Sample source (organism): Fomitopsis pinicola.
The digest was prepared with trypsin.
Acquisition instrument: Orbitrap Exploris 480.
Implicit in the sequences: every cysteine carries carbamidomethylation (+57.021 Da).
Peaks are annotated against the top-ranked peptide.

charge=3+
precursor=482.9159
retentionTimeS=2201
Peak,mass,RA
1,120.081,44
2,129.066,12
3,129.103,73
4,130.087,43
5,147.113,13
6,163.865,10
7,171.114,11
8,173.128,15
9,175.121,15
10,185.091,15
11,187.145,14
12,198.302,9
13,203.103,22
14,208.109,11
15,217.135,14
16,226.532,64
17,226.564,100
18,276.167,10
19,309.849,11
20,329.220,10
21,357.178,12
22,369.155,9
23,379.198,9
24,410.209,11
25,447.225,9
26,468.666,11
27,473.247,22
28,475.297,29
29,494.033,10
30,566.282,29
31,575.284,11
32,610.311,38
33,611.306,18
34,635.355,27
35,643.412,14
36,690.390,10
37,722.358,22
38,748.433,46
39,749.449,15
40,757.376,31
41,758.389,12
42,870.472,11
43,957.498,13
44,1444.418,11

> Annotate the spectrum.
175.12: y1, 473.25: y4, 610.31: y5, 757.38: y6, 379.20: y6^2, 870.47: y7, 957.50: y8, 566.28: y10^2, 203.10: b2, 185.09: b2-H2O, 120.08: imm(F)

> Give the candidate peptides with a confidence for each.
1) TTLSSSLFHNSPR (confidence 99%)

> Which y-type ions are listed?
y1, y4, y5, y6, y7, y8 and y10.

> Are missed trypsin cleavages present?
No site was missed.